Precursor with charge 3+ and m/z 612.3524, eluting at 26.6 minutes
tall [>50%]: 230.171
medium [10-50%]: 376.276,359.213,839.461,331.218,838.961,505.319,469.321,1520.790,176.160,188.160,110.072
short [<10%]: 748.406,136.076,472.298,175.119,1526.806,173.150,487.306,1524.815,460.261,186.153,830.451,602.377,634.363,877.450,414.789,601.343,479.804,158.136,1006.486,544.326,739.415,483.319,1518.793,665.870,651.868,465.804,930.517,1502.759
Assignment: (+229.16)-ELK(+229.16)EENEEK(+229.16)
Probability correct: 99%
Close rivals: nothing close
Formula: C71[13C]12H138N15[15N]3O27
Precursor error: +3.3 ppm
Bonds covered: 8 of 8
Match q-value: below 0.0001
From protein: Rho-associated protein kinase 2 (Rock2, P70336)
Species: Mus musculus
Neutral mass: 1834.035 Da
What each peak is: 230.171 -> whole tag, 331.218 -> a1, 359.213 -> b1, 376.276 -> y1, 472.298 -> b2, 479.804 -> b4^2, 487.306 -> y2-18, 505.319 -> y2, 544.326 -> b5^2, 601.343 -> b6^2, 634.363 -> y3, 665.870 -> b7^2, 748.406 -> y4, 877.450 -> y5, 1006.486 -> y6

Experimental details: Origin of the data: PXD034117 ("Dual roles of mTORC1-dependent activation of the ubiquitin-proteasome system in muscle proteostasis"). The sample was taken from Mus musculus. The sample: material: skeletal muscle. Enzyme used for proteolysis: trypsin. Mass spectrometer used: Q Exactive HF.